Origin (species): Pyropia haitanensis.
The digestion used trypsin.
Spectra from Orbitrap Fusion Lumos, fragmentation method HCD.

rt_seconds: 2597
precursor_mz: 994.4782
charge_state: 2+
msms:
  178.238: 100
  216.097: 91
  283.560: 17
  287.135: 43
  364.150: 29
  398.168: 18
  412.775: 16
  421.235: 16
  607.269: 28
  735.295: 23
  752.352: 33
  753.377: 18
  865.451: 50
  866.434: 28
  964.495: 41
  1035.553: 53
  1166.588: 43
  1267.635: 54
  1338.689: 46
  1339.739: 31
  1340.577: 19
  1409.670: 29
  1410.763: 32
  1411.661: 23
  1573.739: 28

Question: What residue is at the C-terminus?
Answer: Residue: lysine (K).

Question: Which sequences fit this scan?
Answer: SQAEYAATMAVLQQEGYK
Assignment confidence: 99%

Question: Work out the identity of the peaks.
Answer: 216.097 -> b2; 287.135 -> b3; 364.150 -> internal AEY; 398.168 -> b4-H2O; 607.269 -> y5-NH3; 752.352 -> y6; 865.451 -> y7; 964.495 -> y8; 1035.553 -> y9; 1166.588 -> y10; 1267.635 -> y11; 1338.689 -> y12

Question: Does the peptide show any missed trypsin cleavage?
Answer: No, none.

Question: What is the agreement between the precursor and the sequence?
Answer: The calculated m/z equals 994.4751; accordingly, the error equals +3.1 ppm.